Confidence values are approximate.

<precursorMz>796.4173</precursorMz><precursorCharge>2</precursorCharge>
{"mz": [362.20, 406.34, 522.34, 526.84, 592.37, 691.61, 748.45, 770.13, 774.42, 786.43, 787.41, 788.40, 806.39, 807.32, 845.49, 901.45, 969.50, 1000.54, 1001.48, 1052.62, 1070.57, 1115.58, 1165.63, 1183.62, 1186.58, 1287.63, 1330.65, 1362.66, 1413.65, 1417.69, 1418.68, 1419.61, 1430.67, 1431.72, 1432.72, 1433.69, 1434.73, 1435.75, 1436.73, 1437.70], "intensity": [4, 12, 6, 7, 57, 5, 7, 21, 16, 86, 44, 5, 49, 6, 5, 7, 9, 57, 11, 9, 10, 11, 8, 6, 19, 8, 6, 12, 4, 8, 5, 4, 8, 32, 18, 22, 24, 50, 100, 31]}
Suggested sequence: [TMTpro]-TADVDYTIFSR
Confidence: firm
PTMs: a TMTpro tag on the N-terminus
Formula: C65[13C]7H111N15[15N]2O23
Matched intensity: 48%
Cleavages seen: 10 of 10
Precursor neutral mass: 1590.820 Da
Residues the ladder does not order: none
Annotation:
  406.34 b1
  522.34 y4
  592.37 b3
  691.61 b4
  786.43 y6
  806.39 b5
  807.32 b5+i
  901.45 y7
  969.50 b6
  1000.54 y8
  1001.48 y8+i
  1052.62 b7-H2O
  1070.57 b7
  1115.58 y9
  1165.63 b8-H2O
  1183.62 b8
  1186.58 y10
  1330.65 b9
  1417.69 b10
  1418.68 b10+i

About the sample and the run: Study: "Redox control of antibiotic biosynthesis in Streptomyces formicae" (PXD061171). The origin of the sample is Streptomyces formicae. Sample details: material: whole-cell biomass; medium: SFM agar; time: 5 days growth. Digestion of the proteins employed trypsin. Acquired on Orbitrap Eclipse with CID. Expect fragment mass errors of up to 0.5 m/z.